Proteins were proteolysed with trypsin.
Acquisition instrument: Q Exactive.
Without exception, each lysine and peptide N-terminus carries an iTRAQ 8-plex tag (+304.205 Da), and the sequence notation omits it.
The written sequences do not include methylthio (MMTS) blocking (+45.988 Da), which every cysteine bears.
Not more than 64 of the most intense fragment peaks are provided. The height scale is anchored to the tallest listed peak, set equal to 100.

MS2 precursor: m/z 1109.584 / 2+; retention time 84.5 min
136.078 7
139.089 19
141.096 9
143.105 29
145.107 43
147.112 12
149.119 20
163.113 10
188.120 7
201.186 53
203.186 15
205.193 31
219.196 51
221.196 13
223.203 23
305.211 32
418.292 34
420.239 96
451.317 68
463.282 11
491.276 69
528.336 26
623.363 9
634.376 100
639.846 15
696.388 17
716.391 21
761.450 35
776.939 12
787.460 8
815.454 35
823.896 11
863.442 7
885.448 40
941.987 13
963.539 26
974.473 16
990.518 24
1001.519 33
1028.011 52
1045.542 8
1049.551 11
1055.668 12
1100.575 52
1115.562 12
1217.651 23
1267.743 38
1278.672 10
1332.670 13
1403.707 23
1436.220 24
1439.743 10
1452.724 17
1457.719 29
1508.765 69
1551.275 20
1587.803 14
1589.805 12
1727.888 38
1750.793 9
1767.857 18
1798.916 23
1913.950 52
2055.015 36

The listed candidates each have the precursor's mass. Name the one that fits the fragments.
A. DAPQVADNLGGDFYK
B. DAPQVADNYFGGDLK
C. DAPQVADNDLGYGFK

DAPQVADNLGGDFYK, option A.

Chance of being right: 99%
Annotated peaks: immonium Y 136.078; cleaved tag 305.211; b1 420.239; y1 451.317; a2 463.282; b2 491.276; b4 716.391; y3 761.450; a5 787.460; b5 815.454; y6 990.518; b7 1001.519; precursor-18^2 1100.575; b8 1115.562; y8 1217.651; y9 1332.670; y10 1403.707; b12 1457.719; y13 1727.888; b14 1767.857; y14 1798.916